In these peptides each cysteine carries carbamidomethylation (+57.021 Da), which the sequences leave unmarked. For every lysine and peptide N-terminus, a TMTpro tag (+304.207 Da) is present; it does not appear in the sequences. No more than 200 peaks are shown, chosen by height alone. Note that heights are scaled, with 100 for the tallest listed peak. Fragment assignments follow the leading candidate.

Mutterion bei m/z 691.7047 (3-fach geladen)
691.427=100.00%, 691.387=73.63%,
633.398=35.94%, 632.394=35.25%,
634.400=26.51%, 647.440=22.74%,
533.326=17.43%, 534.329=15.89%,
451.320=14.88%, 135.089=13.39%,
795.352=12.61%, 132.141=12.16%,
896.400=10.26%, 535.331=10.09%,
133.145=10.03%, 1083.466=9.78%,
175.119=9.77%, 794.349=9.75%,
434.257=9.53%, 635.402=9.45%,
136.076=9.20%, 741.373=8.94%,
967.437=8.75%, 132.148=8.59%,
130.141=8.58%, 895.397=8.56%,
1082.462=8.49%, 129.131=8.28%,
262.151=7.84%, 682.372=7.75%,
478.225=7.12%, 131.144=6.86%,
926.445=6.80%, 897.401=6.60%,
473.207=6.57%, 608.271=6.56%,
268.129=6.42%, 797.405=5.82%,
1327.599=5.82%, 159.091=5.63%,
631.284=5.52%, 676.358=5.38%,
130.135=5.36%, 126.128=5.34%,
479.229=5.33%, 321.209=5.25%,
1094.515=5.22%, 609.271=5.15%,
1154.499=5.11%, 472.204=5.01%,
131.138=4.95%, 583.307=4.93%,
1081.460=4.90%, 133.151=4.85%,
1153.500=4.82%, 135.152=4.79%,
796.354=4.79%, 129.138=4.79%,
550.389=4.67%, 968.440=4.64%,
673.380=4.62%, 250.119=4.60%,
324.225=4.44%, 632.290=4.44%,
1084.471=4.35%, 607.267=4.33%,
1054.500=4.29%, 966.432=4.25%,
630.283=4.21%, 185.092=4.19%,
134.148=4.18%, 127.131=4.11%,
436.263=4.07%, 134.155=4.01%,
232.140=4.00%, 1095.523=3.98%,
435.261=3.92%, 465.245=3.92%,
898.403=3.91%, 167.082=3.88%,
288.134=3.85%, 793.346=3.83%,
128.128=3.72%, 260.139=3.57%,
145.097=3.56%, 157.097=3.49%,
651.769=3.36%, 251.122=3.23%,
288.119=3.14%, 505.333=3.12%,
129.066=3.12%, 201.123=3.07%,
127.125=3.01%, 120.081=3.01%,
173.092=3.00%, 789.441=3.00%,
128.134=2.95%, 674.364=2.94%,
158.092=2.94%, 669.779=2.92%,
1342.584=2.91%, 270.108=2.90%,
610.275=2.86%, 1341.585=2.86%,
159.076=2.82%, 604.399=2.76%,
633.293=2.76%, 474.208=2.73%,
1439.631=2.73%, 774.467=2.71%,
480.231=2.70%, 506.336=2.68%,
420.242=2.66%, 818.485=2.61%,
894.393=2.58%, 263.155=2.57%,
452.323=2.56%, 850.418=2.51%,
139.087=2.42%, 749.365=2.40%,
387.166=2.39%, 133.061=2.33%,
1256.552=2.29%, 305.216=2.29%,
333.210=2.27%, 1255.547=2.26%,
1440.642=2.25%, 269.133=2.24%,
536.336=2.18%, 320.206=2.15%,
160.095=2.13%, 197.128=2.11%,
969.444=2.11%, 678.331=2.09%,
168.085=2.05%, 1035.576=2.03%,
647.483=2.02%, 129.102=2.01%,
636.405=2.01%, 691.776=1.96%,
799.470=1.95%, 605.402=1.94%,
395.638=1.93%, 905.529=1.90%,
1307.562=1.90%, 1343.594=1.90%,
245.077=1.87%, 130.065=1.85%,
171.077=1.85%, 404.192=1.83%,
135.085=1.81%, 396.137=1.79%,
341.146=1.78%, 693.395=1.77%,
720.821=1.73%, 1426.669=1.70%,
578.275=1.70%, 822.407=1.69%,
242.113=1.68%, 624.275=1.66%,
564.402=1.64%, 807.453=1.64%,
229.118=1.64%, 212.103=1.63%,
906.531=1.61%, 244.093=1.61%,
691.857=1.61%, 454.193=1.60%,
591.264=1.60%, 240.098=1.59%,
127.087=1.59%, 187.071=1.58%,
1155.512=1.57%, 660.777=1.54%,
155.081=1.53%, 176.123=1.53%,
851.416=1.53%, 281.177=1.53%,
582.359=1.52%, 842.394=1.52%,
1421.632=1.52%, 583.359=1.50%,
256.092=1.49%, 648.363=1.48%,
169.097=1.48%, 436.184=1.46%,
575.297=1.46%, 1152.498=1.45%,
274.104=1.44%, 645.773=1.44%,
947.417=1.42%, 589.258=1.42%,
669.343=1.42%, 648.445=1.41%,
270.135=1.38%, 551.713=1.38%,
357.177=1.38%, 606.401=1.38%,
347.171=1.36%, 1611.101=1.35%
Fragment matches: 451.32: y1 +K | 550.39: y2 +V | 647.44: y3 +P | 324.23: y3^2 | 420.24: b1 +D | 583.31: b2 +Y | 682.37: b3 +V | 797.41: b4 +D | 926.45: b5 +E | 1054.50: b6 +Q | 1327.60: b9 +TGD | 1426.67: b10 +V | 136.08: Imm-Y | 305.22: cleaved tag | 126.13: reporter ion | 127.13: reporter ion | 127.13: reporter ion | 128.13: reporter ion | 128.13: reporter ion | 129.13: reporter ion | 129.14: reporter ion | 130.14: reporter ion | 130.14: reporter ion | 131.14: reporter ion | 131.14: reporter ion | 132.14: reporter ion | 132.15: reporter ion | 133.15: reporter ion | 133.15: reporter ion | 134.15: reporter ion | 134.16: reporter ion | 135.15: reporter ion | 452.32: y1 isotope | 648.45: y3 isotope
Rank 1: DYVDEQTGDVPVK (confidence 99%)
Explained intensity: 20%; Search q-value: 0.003; Source protein: Syndetin (Vps50, Q8CI71); Protein's organism: Mus musculus; Measured neutral mass: 2072.092 Da

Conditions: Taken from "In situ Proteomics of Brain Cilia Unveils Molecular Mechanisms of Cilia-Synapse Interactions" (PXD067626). The analysed material came from Mus musculus. The peptides result from digestion with trypsin. Fragment ions were generated by HCD.